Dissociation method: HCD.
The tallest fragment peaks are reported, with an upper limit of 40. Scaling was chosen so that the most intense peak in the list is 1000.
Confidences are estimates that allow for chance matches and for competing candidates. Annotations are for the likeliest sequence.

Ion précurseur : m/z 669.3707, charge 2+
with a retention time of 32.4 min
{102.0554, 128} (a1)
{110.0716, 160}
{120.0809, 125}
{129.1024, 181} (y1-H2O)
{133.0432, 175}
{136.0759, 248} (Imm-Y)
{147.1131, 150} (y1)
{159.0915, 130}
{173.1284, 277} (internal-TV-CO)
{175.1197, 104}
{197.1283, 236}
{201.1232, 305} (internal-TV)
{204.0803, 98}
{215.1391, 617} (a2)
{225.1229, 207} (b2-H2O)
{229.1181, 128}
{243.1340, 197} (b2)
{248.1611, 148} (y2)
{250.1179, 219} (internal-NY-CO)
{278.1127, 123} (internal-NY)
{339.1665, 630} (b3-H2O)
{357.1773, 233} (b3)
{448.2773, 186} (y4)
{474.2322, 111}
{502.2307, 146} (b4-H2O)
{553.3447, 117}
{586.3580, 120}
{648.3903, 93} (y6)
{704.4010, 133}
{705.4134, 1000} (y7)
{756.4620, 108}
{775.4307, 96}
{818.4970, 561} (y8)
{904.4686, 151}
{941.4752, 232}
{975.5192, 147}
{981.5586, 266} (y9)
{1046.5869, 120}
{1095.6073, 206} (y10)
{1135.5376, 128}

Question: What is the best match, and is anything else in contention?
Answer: ELNYLGTVSLTK - 0.99

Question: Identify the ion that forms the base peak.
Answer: Ion: y7. m/z: 705.4134. Corresponds to the last 7 residues (GTVSLTK), charge 1+.